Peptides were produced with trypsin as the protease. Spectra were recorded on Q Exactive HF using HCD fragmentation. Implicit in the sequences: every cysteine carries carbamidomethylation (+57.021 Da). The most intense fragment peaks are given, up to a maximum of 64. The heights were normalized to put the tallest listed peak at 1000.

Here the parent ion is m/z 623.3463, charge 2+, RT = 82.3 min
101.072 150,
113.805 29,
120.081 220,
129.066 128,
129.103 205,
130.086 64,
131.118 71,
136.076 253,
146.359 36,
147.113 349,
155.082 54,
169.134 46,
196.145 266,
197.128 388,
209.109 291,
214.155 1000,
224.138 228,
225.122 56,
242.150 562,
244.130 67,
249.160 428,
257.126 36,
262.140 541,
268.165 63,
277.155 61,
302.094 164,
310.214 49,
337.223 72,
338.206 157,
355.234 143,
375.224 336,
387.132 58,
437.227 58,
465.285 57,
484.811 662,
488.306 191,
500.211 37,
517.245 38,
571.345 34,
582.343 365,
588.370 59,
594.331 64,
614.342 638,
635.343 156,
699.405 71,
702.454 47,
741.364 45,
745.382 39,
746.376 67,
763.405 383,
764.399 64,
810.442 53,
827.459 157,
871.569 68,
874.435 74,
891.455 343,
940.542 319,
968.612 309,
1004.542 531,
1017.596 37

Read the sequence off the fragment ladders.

The precursor ion (m/z 623.3463, charge 2+) has a neutral mass of 1244.678 Da.

Start at 19.018 (water plus a proton) and follow the y series from the C-terminus:
y1 147.113: +128.095 = K
y2 262.140: +115.027 = D
y3 375.224: +113.084 = L/I
y4 488.306: +113.082 = L/I
y5 635.343: +147.037 = M(+15.99)
y6 763.405: +128.062 = Q
y7 891.455: +128.050 = Q
y8 1004.542: +113.087 = L/I
Gap from the last y ion to MH+: 241.14 = a gap that fits L/I + Q (order open)

In the b series, reading runs from the N-terminus and begins at a proton (1.007):
b2 242.150: +241.143 = a gap that fits L/I + Q (order open)
b3 355.234: +113.084 = L/I

The steps fix [241.143 Da]LQQM[Oxidation]LLDK, where a mass stands for residues that they leave open. Mass does not tell L from I, so L stands for either.

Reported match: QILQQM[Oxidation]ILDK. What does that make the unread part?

QI weighs 241.143, for the gap of 241.143.
Peptide mass: 1244.680 Da (calculated).

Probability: 99%
Interpreted peaks: {"101.072": "a1", "129.103": "y1-H2O", "130.086": "y1-NH3", "147.113": "y1", "214.155": "a2", "224.138": "b2-H2O", "225.122": "b2-NH3", "242.150": "b2", "244.130": "y2-H2O", "257.126": "int. QQ", "262.140": "y2", "337.223": "b3-H2O", "338.206": "b3-NH3", "355.234": "b3", "375.224": "y3", "437.227": "y7-H2O^2", "465.285": "b4-H2O", "488.306": "y4", "517.245": "int. LQQM[Oxidation]", "571.345": "y5-CH4SO", "614.342": "p-H2O^2", "635.343": "y5", "699.405": "y6-CH4SO", "741.364": "b6-NH3", "746.376": "y6-NH3", "763.405": "y6", "827.459": "y7-CH4SO", "874.435": "y7-NH3", "891.455": "y7", "940.542": "y8-CH4SO", "1004.542": "y8"}